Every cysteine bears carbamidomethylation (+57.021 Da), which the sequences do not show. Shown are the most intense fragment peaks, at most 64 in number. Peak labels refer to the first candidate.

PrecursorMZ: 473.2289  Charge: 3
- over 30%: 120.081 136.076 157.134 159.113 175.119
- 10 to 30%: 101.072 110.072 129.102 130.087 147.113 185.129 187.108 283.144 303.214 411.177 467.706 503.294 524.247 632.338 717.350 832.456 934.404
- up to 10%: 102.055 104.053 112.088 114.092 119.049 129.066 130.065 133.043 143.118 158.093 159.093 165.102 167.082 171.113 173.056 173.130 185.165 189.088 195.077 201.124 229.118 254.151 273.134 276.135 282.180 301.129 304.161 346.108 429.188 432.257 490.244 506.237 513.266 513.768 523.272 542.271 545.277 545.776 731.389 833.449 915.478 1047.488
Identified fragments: Y immonium 136.08, F immonium 120.08, y1 175.12, a2 283.14, y2 303.21, y5 632.34, y4 503.29, Q immonium 101.07, y7 832.46, y9-H2O²⁺ isotope 545.78, E immonium 102.06, y9-H2O²⁺ 545.28, y8²⁺ 490.24, y3 432.26, y1-NH3 158.09, R-NH3 immonium 112.09, M immonium 104.05
Proposed peptide: YFQM[Oxidation]SLEAEKR
Confidence: 99%
Modifications: oxidation on M4
Chemical formula: C62H96N16O20S
Calculated monoisotopic mass: 1416.6708 Da
Error: -4.1 ppm
Bonds covered: 7 of 10
Taxon: Mus musculus
Further peaks fit a co-eluting peptide: ALSVLGCGHTSSTK/3 at m/z 473.25, with y1 147.11, b2 185.13, y5 523.27, y7 717.35, y9 934.40, y10 1047.49

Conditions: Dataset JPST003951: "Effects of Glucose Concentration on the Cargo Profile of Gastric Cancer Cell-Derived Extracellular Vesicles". The sample originates from Mus musculus. Cleavage enzyme: trypsin. Source instrument: Q Exactive.